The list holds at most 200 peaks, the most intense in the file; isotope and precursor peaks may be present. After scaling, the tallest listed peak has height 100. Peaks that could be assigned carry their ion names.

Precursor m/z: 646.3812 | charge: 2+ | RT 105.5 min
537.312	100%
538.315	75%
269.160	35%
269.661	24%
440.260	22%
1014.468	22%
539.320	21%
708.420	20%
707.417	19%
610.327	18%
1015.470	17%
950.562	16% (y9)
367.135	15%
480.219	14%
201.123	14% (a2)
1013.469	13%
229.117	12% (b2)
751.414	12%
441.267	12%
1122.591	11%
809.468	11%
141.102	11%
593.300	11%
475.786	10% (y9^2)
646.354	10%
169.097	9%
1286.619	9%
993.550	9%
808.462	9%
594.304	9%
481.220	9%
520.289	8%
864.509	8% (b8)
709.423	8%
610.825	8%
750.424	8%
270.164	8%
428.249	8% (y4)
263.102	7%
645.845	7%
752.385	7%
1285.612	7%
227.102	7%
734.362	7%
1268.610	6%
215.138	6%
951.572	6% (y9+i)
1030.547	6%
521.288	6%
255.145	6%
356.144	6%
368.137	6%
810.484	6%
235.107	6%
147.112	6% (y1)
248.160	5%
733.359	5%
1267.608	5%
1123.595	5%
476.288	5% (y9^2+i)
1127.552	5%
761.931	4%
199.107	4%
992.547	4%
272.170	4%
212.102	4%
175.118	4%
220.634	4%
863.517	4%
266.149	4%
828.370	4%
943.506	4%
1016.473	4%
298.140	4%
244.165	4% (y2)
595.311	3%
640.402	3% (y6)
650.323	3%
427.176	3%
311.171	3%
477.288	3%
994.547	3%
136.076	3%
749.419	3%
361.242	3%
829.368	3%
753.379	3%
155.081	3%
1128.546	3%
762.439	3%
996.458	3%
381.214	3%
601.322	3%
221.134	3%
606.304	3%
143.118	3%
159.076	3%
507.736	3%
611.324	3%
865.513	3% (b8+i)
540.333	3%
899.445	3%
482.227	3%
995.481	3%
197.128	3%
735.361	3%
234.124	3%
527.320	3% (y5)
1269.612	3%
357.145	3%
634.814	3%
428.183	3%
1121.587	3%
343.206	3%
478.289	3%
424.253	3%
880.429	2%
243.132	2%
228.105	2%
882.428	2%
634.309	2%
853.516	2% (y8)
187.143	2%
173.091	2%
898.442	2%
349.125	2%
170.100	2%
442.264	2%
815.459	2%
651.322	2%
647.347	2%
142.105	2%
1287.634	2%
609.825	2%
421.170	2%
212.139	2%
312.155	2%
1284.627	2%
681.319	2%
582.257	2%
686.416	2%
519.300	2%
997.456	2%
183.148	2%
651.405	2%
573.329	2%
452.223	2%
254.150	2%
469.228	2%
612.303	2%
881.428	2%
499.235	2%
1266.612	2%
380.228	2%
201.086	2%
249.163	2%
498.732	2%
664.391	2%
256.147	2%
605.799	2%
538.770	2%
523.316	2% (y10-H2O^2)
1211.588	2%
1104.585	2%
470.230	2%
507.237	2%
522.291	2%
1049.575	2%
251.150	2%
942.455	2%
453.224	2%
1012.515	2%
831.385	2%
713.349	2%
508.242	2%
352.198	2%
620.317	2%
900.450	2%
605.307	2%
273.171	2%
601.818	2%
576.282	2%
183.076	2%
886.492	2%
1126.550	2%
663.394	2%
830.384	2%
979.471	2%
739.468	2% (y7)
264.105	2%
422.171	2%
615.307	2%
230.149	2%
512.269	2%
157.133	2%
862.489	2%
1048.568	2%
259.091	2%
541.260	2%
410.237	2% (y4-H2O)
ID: DLLPNVLVPSPK
Conf.: 90%
Runners-up: -
Molecular formula: C60H102N14O17; Bond coverage: 9 of 11; Residues the ladder does not order: D1-L2, P9-S10
Looks chimeric with: DNHLLGTFDLTGIPPAPR, 3+, precursor 645.34. Ions: y1 175.118, y2 272.170, y3 343.206, b3 367.135, y4 440.260, b4 480.219, y5 537.312, b5 593.300, b6 650.323, y7 707.417, y8 808.462, b8 898.442, b9 1013.469, b10 1126.550

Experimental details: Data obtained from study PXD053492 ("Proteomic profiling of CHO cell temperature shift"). The material is from Cricetulus griseus. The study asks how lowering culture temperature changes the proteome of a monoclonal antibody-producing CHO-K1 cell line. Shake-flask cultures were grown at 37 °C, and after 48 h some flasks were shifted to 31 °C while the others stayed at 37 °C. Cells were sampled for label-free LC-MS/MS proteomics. Digestion protease: trypsin. MS instrument: Orbitrap Eclipse | fragmentation: HCD.